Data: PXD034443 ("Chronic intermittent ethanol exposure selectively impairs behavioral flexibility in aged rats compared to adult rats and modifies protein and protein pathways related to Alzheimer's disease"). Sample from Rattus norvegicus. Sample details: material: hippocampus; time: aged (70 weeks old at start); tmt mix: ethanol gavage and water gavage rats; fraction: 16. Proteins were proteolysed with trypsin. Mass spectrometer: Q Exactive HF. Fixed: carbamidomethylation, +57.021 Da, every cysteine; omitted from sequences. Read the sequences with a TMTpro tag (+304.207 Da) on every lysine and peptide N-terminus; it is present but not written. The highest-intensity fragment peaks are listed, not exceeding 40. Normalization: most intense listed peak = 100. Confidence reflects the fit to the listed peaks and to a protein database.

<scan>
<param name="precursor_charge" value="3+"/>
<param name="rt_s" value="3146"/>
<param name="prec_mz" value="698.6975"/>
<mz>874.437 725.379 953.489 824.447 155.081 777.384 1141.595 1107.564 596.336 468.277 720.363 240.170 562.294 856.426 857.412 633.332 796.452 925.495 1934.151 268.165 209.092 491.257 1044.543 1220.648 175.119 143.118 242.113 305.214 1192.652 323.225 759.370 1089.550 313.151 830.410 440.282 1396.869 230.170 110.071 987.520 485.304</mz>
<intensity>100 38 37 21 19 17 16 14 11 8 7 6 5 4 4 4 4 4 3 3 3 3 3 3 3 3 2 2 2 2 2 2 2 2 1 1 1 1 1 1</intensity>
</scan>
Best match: YQEVEPGIPGSAATSQR [almost certain, 99%]
Elemental formula: C84[13C]7H145N23[15N]2O31
Calculated mass: 2093.0714 Da
Error: -0.3 ppm
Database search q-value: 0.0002
Neutral mass: 2093.071 Da
Order not fixed by the main ion series: T14-Q16
Annotation: 155.081 (internal PG) | 175.119 (y1) | 242.113 (internal PGS) | 268.165 (internal PGI) | 305.214 (intact tag) | 313.151 (internal PGSA) | 440.282 (a1) | 468.277 (b1) | 491.257 (y4) | 562.294 (y5) | 596.336 (b2) | 633.332 (y6) | 720.363 (y7) | 725.379 (b3) | 759.370 (y8-H2O) | 777.384 (y8) | 796.452 (a4) | 824.447 (b4) | 856.426 (y9-H2O) | 857.412 (y9-NH3) | 874.437 (y9) | 925.495 (a5) | 953.489 (b5) | 987.520 (y10) | 1044.543 (y11) | 1089.550 (b7-H2O) | 1107.564 (b7) | 1141.595 (y12) | 1192.652 (a8) | 1220.648 (b8)